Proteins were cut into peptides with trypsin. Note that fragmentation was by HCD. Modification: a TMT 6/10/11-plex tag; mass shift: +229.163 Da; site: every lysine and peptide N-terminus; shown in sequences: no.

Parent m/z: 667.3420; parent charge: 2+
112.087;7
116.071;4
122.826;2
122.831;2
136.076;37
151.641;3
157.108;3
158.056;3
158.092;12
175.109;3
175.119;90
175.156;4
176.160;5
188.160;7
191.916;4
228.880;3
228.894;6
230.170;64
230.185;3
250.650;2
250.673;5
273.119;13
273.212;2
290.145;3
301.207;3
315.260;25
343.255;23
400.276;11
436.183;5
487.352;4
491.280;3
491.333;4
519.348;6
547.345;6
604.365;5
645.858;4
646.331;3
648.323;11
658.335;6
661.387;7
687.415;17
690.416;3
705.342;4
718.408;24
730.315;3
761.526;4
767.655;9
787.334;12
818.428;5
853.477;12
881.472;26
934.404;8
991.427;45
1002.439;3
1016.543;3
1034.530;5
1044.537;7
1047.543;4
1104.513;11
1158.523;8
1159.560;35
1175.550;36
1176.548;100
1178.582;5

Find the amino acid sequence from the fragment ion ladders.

Precursor: m/z 667.3420; charge: 2+; neutral mass: 1332.669 Da.

The y-ion series, read from the C-terminus, with a start of 19.018 (water plus a proton):
y1 175.119: +156.101 = R
y2 290.145: +115.026 = D
y 730.315: +440.170 = a gap that this step does not resolve
y 787.334: +57.019 = G
y 934.404: +147.070 = F
y 991.427: +57.023 = G
The whole peptide (MH+) lies 342.25 above the last y ion, matching L/I with the terminal +229.16

b ions, from the N-terminus, starting at a proton (1.007):
b1 343.255: +342.248 = L/I with the terminal +229.16
b2 400.276: +57.021 = G
b3 547.345: +147.069 = F
b4 604.365: +57.020 = G
b5 661.387: +57.022 = G
b6 718.408: +57.021 = G
b7 881.472: +163.064 = Y
b8 1044.537: +163.065 = Y
b9 1159.560: +115.023 = D
The last b ion falls 156.11 short of MH+ minus water, which corresponds to R

IGFGGGYYDR matches; calculated mass 1332.667 Da. The masses do not tell L from I, so that choice is not read from the ladders.

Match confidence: 99%
Annotation: y1 = 175.12 | tag ion = 230.17 | y9 = 991.43 | Imm-Y = 136.08 | b9 = 1159.56 | b7 = 881.47 | a1 = 315.26 | b6 = 718.41 | b1 = 343.26 | y2-17 = 273.12 | a7 = 853.48 | y7 = 787.33 | y1-17 = 158.09 | b2 = 400.28 | y8 = 934.40 | b8 = 1044.54 | b5 = 661.39 | Imm-R-17 = 112.09 | p-18^2 = 658.34 | b3 = 547.35 | a3 = 519.35 | b4 = 604.37 | y3-17 = 436.18 | y2 = 290.15 | a8 = 1016.54 | a6 = 690.42 | y6 = 730.32 | y1-18 = 157.11
Probable co-eluting peptide: ATMDGLTQLR/2 at m/z 667.86, with b4 = 648.32 | y6 = 687.42 | b5 = 705.34 | b6 = 818.43 | y9 = 1034.53